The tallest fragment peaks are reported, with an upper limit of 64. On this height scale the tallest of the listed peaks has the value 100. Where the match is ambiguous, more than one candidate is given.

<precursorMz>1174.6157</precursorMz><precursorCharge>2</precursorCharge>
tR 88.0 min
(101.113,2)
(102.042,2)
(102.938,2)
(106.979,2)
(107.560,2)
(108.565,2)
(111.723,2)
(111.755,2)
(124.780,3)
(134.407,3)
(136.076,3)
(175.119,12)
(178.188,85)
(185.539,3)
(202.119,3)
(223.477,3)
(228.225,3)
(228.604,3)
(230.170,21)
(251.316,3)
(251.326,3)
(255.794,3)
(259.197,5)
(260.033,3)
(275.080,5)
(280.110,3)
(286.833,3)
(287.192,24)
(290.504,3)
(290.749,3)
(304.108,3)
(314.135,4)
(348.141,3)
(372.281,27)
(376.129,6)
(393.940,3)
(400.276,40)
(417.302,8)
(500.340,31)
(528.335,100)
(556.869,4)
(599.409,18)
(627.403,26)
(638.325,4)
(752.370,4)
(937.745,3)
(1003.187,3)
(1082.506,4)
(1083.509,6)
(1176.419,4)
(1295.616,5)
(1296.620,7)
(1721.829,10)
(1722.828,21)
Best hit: (tmt)-GLQVPSELGGVGLC(cam)NTQYAR, 90%
PTMs: a TMT 6/10/11-plex tag on the N-terminus and carbamidomethylation on C14
Formula: C98[13C]4H167N28[15N]O32S
Monoisotopic mass: 2347.2157 Da
Intensity explained: 64%
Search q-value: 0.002
From protein: Very long-chain specific acyl-CoA dehydrogenase, mitochondrial (ACADVL, P49748)
Residues: 143-162
Organism: Homo sapiens
Precursor neutral mass: 2347.217 Da
Termini: one end was not made by the enzyme
Residues whose order the peaks leave open: P5-L8, G9-V11, G12-C14, T16-A19
Marked peaks: imm Y 136.076; y1 175.119; cleaved tag 230.170; a1 259.197; int C(cam)N 275.080; b1 287.192; int PSE 314.135; a2 372.281; int C(cam)NT 376.129; b2 400.276; a3 500.340; b3 528.335; a4 599.409; b4 627.403; y5 638.325; y6 752.370; y9 1082.506; y12 1295.616; y12 isotope 1296.620; y16 1721.829

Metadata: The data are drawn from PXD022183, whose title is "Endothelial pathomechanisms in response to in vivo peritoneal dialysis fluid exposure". The material is from Homo sapiens. The study examines how exposure to conventional glucose-based peritoneal dialysis fluid changes the proteome of peritoneal vascular endothelium. Omental arterioles were micro-dissected from biopsies of children on peritoneal dialysis and of age-matched controls with normal renal function, then compared by TMT multiplexed proteomics; a parallel in vitro endothelial cell model tested dialysis fluid with and without alanyl-glutamine. Micro-dissected arteriolar rings lysed in urea/thiourea/CHAPS buffer, FASP tryptic digestion, TMT 10-plex labelling, pooled, high-pH reverse-phase offline fractionation, low-pH nano-LC-MS/MS with data-dependent top-15 HCD on Orbitrap. Protease for the digest: trypsin. Which instrument and fragmentation? Q Exactive and HCD.